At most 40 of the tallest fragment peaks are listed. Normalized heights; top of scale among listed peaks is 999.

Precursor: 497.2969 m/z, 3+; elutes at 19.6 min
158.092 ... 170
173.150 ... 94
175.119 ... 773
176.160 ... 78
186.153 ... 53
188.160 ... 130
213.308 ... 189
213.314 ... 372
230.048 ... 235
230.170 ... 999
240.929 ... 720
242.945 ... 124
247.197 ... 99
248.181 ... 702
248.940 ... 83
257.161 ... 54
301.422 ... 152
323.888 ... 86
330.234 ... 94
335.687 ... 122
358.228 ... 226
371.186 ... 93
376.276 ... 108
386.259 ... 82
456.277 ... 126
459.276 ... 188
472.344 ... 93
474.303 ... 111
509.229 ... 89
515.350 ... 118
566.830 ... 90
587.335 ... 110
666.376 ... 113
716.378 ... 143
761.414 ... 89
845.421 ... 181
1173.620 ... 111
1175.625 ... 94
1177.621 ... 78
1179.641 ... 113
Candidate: [TMT6plex]-QTQEEIK[TMT6plex]R
ID confidence: 0.99
Mods: a TMT 6/10/11-plex tag on the N-terminus and a TMT 6/10/11-plex tag on K7; Chemical formula: C58[13C]8H114N16[15N]2O20; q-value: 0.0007; Neutral mass: 1488.869 Da; Stretches of unproven order: I6-K7
Interpreted peaks:
158.092 ... 170 (y1-NH3)
173.150 ... 94 (?)
175.119 ... 773 (y1)
176.160 ... 78 (?)
186.153 ... 53 (?)
188.160 ... 130 (?)
213.308 ... 189 (?)
213.314 ... 372 (?)
230.048 ... 235 (?)
230.170 ... 999 (cleaved tag)
240.929 ... 720 (?)
242.945 ... 124 (?)
247.197 ... 99 (?)
248.181 ... 702 (?)
248.940 ... 83 (?)
257.161 ... 54 (?)
301.422 ... 152 (?)
323.888 ... 86 (?)
330.234 ... 94 (a1)
335.687 ... 122 (?)
358.228 ... 226 (b1)
371.186 ... 93 (?)
376.276 ... 108 (?)
386.259 ... 82 (?)
456.277 ... 126 (?)
459.276 ... 188 (b2)
472.344 ... 93 (?)
474.303 ... 111 (?)
509.229 ... 89 (?)
515.350 ... 118 (y2-NH3)
566.830 ... 90 (y7++)
587.335 ... 110 (b3)
666.376 ... 113 (?)
716.378 ... 143 (b4)
761.414 ... 89 (?)
845.421 ... 181 (b5)
1173.620 ... 111 (?)
1175.625 ... 94 (?)
1177.621 ... 78 (?)
1179.641 ... 113 (?)

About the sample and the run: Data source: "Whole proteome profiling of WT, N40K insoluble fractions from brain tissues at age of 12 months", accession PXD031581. Organism of origin: Mus musculus. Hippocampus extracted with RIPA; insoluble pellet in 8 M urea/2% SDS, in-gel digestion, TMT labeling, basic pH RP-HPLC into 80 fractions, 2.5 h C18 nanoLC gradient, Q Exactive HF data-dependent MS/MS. Sample details: run type: fraction series; material: hippocampus; time: 12 months of age; extract: RIPA-insoluble fraction (8 M urea, 2% SDS); tmt mix: wild type and N40K transgenic; fraction: 30. enzyme=trypsin. The peptide ions were fragmented by HCD; the mass spectrometer was Q Exactive HF.